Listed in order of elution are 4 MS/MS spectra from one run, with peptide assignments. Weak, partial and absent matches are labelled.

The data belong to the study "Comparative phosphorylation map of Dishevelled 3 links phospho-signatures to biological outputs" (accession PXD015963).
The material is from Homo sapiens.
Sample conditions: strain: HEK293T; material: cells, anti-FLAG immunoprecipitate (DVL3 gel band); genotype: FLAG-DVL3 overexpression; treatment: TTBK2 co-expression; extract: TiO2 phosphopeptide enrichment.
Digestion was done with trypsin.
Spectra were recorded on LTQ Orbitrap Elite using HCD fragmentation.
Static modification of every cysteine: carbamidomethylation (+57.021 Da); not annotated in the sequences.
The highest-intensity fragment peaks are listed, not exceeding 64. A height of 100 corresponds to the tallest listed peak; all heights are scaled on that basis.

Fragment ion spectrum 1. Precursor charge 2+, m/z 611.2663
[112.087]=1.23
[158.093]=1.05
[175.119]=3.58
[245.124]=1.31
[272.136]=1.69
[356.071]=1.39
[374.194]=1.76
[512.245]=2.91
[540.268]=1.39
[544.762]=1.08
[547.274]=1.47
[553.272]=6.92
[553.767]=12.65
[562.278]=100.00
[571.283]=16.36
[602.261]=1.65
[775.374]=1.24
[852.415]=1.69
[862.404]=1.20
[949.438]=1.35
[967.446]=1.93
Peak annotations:
175.12 y1 +R
512.25 y4 +YSS
272.14 b2 +RD
158.09 y1-NH3
245.12 y2-NH3
852.42 y8-H3PO4
967.45 y9-H3PO4
775.37 b7-H3PO4
862.40 b8-H3PO4
949.44 b9-H3PO4
562.28 parent-H3PO4²⁺
602.26 parent-H2O²⁺
112.09 immonium R-NH3
Best hit: RDS[Phospho]LGTYSSR, 0.60; alternatively RDSLGT[Phospho]YSSR, 0.35
These differ only in where the modification sits.

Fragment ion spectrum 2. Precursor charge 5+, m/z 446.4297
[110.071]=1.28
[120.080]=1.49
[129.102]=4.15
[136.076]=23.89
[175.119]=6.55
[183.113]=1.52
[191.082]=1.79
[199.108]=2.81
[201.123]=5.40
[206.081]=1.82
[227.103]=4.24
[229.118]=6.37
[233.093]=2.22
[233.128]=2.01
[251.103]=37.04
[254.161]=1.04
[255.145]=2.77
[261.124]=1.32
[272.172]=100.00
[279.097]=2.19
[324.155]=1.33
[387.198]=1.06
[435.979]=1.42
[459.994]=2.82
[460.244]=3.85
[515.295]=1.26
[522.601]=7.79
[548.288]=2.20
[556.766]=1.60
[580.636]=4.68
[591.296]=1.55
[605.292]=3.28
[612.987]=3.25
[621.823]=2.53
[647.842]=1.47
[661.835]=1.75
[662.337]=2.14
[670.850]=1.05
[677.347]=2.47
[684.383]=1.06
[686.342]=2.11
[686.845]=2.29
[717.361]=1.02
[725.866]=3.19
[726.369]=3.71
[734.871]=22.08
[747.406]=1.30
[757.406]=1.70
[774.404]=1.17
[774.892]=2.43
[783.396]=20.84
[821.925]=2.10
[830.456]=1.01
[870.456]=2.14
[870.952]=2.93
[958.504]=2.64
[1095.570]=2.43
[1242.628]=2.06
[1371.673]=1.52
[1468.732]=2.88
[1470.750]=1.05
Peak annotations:
175.12 y1 +R
272.17 y2 +P
387.20 y3 +D
515.30 y4 +K
757.41 y12²⁺
821.93 y13²⁺ +E
548.29 y13³⁺
870.46 y14²⁺ +P
580.64 y14³⁺
612.99 y15³⁺ +P
229.12 b2 +ID
254.16 y2-H2O
255.15 y2-NH3
774.40 y6-NH3
830.46 y7-H2O
201.12 a2
199.11 internal PE-CO
227.10 internal PE
233.13 internal YP-CO
251.10 internal DY-CO
261.12 internal YP
279.10 internal DY
324.16 internal PPE
110.07 immonium H
120.08 immonium F
136.08 immonium Y
870.95 y14²⁺ iso1
Best hit: IDYPPEFHQRPGYLKDPR, 0.99

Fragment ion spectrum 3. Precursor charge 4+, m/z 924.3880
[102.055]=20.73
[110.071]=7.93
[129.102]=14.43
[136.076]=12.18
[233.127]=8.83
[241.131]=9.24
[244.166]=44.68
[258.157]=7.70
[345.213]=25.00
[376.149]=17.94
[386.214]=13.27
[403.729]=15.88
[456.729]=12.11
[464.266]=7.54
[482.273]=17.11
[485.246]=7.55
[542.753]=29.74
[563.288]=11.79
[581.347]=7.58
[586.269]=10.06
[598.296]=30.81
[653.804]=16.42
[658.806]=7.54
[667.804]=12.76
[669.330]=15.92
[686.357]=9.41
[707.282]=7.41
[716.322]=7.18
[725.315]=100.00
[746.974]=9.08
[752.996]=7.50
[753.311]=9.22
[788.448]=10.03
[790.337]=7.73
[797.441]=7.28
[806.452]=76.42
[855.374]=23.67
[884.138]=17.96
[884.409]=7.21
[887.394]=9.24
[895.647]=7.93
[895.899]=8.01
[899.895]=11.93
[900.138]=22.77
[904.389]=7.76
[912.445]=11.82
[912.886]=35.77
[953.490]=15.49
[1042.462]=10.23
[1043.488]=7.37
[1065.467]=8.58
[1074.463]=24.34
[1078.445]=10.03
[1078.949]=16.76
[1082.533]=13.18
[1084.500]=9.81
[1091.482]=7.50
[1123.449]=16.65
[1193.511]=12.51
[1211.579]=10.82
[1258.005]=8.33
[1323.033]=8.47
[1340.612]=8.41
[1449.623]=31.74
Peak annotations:
244.17 y2 +PK
345.21 y3 +T
482.27 y4 +H
581.35 y5 +V
806.45 y7 +PQ
403.73 y7²⁺
953.49 y8 +M[Oxidation]
1082.53 y9 +E
1211.58 y10 +E
1340.61 y11 +E
1123.45 y18²⁺
258.16 b2 +TR
386.21 b3 +Q
598.30 b5 +PD
669.33 b6 +A
912.45 b8 +KD
456.73 b8²⁺
485.25 b9²⁺ +G
1084.50 b10 +D
542.75 b10²⁺
586.27 b11²⁺ +S
667.80 b12²⁺ +Y
1449.62 b13 +D
725.32 b13²⁺
855.37 b15²⁺ +PY
912.89 b16²⁺ +D
129.10 y1-H2O
464.27 y4-H2O
233.13 y4-NH3²⁺
788.45 y7-H2O
1074.46 y18-H3PO4²⁺
241.13 b2-NH3
658.81 b12-H2O²⁺
1078.45 b19-H3PO4²⁺
1258.01 b22-H3PO4²⁺
899.90 parent-H3PO4⁴⁺
376.15 internal YDP
102.06 immonium E
110.07 immonium H
136.08 immonium Y
900.14 parent-H3PO4⁴⁺ iso1
1078.95 b19-H3PO4²⁺ iso1
Best hit: TRQPDAKDGDSYDPYDFS[Phospho]DTEEEM[Oxidation]PQVHTPK, 0.85; alternatively TRQPDAKDGDSYDPYDFSDT[Phospho]EEEM[Oxidation]PQVHTPK, 0.10
These differ only in where the modification sits.

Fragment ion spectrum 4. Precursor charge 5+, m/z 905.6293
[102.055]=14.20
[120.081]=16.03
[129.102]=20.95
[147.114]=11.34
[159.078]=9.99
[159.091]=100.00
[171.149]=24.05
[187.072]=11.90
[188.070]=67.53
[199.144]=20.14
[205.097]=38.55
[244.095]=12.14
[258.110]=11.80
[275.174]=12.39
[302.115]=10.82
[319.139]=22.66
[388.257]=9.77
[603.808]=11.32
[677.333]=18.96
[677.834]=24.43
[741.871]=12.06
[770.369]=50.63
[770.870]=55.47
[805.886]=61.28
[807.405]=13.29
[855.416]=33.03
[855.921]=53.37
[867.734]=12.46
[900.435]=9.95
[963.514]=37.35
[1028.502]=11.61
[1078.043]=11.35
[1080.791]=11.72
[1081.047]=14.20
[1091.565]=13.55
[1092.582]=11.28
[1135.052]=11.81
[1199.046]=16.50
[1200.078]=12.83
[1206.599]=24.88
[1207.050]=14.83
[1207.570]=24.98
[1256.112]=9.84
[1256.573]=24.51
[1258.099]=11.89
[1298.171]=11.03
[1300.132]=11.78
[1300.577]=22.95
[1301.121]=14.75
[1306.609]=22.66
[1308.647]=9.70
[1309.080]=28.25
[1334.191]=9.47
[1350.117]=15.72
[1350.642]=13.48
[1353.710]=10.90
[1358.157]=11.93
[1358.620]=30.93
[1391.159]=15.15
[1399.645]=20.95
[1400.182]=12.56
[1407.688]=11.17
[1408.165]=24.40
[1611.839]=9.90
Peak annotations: nothing assigned
Best hit: no reliable match